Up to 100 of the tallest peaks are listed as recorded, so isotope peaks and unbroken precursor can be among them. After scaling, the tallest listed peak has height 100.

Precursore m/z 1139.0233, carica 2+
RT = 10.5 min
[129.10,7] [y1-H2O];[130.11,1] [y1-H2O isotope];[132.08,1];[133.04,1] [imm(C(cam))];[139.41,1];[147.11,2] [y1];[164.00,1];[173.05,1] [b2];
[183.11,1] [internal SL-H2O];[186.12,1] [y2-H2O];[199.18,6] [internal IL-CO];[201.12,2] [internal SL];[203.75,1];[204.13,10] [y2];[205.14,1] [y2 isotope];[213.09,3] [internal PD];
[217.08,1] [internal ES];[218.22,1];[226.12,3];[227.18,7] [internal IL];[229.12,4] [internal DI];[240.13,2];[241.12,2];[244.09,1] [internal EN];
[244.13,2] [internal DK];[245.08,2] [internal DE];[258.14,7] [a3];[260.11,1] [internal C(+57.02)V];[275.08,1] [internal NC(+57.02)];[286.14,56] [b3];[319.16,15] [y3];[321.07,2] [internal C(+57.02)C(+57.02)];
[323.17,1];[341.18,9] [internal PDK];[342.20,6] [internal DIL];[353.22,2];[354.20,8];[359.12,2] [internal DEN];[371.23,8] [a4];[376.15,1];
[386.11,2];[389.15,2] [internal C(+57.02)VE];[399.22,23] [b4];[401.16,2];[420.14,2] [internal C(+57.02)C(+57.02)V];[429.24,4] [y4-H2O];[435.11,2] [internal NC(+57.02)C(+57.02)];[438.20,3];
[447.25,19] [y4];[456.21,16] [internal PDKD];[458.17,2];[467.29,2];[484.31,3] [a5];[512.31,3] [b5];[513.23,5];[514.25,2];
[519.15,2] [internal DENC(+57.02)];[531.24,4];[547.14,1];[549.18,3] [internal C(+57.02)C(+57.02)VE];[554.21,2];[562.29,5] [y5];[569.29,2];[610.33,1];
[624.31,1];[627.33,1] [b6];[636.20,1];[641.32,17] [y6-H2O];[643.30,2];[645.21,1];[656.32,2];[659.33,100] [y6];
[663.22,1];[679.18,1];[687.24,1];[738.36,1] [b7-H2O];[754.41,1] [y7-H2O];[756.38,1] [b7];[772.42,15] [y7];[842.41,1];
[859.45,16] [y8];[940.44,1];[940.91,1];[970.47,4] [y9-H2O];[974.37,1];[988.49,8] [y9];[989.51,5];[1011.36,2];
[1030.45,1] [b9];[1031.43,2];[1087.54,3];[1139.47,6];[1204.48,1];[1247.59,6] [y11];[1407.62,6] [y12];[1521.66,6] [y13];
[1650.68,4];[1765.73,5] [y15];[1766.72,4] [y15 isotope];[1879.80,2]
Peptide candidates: {"GDILLDENC(+57.02)C(+57.02)VESLPDKDGK": "very high, 99%"}
PTMs: carbamidomethylation on C9 and carbamidomethylation on C10
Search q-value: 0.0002
Precursor neutral mass: 2276.032 Da
Order not shown by the fragments: G1-D2, C10-V11

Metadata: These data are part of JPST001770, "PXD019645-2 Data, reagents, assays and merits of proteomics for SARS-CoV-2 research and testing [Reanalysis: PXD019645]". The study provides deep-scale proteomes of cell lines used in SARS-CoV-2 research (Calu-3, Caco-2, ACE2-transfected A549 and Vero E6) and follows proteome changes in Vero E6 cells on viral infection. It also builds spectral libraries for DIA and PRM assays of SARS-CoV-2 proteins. The digest was prepared with trypsin. The instrument used was Orbitrap Fusion Lumos.